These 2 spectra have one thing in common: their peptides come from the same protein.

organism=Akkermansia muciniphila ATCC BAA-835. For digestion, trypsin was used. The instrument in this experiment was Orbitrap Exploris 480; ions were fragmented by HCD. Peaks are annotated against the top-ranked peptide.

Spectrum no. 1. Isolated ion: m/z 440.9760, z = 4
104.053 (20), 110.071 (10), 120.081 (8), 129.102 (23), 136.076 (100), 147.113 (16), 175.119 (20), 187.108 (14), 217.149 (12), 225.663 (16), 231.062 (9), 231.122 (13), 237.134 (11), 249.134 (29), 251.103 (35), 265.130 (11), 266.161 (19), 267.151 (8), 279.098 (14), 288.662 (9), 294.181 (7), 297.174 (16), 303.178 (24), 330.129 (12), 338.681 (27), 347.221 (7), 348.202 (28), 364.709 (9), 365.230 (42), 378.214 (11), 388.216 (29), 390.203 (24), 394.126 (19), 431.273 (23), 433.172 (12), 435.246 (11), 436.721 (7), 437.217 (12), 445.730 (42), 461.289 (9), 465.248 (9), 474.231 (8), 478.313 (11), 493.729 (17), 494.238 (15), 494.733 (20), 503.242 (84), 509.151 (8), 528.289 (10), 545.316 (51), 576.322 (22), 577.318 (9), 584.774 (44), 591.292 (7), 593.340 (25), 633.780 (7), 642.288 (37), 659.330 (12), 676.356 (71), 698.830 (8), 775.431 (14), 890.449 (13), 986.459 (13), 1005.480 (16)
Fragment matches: imm. M = 104.053, imm. H = 110.071, imm. Y = 136.076, y1 = 175.119, int. DD = 231.062, int. HV = 237.134, b2-NH3 = 249.134, int. DY-CO = 251.103, b2 = 266.161, int. DY = 279.098, b5-NH3++ = 288.662, b5++ = 297.174, y2 = 303.178, int. DDV = 330.129, y5++ = 338.681, b3-H2O = 347.221, b3-NH3 = 348.202, b3 = 365.230, y6++ = 388.216, int. DYD = 394.126, y3 = 431.273, prec-NH3++++ = 436.721, y7-NH3++ = 437.217, y7++ = 445.730, b4-NH3 = 461.289, int. HVLD = 465.248, b4 = 478.313, b8++ = 493.729, y8-H2O++ = 494.238, y8-NH3++ = 494.733, y8++ = 503.242, int. DYDD = 509.151, y4-NH3 = 528.289, y4 = 545.316, y9++ = 584.774, b5 = 593.340, y10-NH3++ = 633.780, y10++ = 642.288, y5-NH3 = 659.330, y5 = 676.356, y11++ = 698.830, y6 = 775.431, y7 = 890.449, b8 = 986.459, y8 = 1005.480
Rank 1: KHVLDYDDVMNKQR - 99%

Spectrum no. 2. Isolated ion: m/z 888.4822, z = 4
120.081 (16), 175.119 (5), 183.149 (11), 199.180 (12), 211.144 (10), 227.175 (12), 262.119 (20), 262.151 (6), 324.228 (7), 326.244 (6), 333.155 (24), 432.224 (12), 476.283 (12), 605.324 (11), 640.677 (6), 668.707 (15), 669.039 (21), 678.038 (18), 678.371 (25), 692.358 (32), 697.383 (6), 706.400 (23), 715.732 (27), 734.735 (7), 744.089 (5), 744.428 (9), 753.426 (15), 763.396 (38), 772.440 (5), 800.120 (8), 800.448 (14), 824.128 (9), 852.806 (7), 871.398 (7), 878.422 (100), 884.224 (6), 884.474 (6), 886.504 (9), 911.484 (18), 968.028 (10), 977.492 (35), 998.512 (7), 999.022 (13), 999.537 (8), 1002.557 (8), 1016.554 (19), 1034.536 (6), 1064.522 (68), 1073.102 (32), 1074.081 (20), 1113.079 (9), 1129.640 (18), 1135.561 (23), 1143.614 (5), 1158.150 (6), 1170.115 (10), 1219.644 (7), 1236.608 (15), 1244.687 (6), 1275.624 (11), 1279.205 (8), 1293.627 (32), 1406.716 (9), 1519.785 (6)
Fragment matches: imm. F = 120.081, y1 = 175.119, int. PI-CO = 183.149, int. IL-CO = 199.180, int. PI = 211.144, int. IL = 227.175, b2 = 262.119, y2 = 262.151, int. PIL = 324.228, b3 = 333.155, b4 = 432.224, y4 = 476.283, y5 = 605.324, b18+++ = 678.038, b18+++ M+1 = 678.371, y6 = 692.358, b12++ = 697.383, b19+++ = 715.732, b20+++ = 753.426, y7 = 763.396, b21+++ = 772.440, y8 = 878.422, prec-NH3++++ = 884.224, prec-NH3++++ M+1 = 884.474, b16++ = 911.484, y9 = 977.492, b18++ = 1016.554, y10 = 1064.522, b19++ = 1073.102, b20++ = 1129.640, y11 = 1135.561, b10 = 1143.614, b21++ = 1158.150, y12 = 1236.608, y13-H2O = 1275.624, y13 = 1293.627, y14 = 1406.716, y15 = 1519.785
Rank 1: FNAVVNKIQELHDKGQPILIGTASVDASETLSR - 99%

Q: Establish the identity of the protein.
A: Protein translocase subunit SecA (secA, B2UPV6).

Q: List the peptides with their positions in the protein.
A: FNAVVNKIQELHDKGQPILIGTASVDASETLSR (608-640), KHVLDYDDVMNKQR (788-801).

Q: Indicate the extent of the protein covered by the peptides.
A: Together they cover 47 out of 1117 residues (4%).